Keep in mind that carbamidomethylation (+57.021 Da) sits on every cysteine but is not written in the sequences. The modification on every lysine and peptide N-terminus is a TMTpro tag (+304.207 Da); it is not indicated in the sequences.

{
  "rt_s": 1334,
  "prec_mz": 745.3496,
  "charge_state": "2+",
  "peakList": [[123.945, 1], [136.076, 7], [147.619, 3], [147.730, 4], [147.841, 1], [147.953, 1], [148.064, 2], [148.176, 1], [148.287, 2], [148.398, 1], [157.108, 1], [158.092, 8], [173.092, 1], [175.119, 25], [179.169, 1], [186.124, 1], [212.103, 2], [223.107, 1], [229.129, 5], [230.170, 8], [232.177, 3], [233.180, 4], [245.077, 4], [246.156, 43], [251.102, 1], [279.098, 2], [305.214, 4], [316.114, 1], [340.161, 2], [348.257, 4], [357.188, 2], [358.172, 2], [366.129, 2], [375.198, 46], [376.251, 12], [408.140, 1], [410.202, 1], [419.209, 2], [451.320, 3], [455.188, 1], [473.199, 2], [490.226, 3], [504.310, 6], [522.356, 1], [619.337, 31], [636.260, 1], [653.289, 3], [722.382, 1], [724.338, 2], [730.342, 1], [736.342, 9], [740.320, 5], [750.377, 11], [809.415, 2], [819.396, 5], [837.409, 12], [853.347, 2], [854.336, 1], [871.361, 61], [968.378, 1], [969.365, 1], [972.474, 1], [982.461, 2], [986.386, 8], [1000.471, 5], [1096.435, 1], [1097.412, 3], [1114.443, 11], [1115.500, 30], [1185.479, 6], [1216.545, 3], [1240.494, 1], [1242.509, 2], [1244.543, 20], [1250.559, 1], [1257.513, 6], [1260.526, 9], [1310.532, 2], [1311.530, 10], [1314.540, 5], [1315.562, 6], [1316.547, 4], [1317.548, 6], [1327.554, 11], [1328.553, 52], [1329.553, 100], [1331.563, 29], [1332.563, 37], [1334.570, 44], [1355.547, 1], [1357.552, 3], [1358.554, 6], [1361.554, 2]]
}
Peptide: AQDMSYDEAR, secure
Mods: only the fixed ones
Chemical formula: C55[13C]7H97N15[15N]2O23S
Mass error: +0.5 ppm
Bond coverage: 9 of 9
Peptide ends: one end was not made by the enzyme
Peak labels: 136.076 -> imm. Y; 157.108 -> y1-H2O; 158.092 -> y1-NH3; 175.119 -> y1; 223.107 -> internal-SY-CO; 229.129 -> y2-NH3; 245.077 -> internal-DE; 246.156 -> y2; 251.102 -> internal-SY; 279.098 -> internal-YD; 305.214 -> intact tag; 316.114 -> internal-DEA; 348.257 -> a1; 357.188 -> y3-H2O; 358.172 -> y3-NH3; 366.129 -> internal-SYD; 375.198 -> y3; 376.251 -> b1; 408.140 -> internal-YDE; 473.199 -> y4-NH3; 490.226 -> y4; 504.310 -> b2; 619.337 -> b3; 636.260 -> y5-NH3; 653.289 -> y5; 722.382 -> a4; 736.342 -> p-H2O 2+; 740.320 -> y6; 750.377 -> b4; 809.415 -> a5; 819.396 -> b5-H2O; 837.409 -> b5; 853.347 -> y7-H2O; 854.336 -> y7-NH3; 871.361 -> y7; 968.378 -> y8-H2O; 969.365 -> y8-NH3; 972.474 -> a6; 982.461 -> b6-H2O; 986.386 -> y8; 1000.471 -> b6; 1096.435 -> y9-H2O; 1097.412 -> y9-NH3; 1114.443 -> y9; 1115.500 -> b7; 1216.545 -> a8; 1244.543 -> b8

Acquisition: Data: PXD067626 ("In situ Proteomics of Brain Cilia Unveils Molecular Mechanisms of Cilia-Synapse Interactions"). The sample under study is from Mus musculus. The sample: extract: streptavidin-enriched biotinylated proteins; fraction: fraction 1. Digest: trypsin. Tandem mass spectra were obtained by HCD.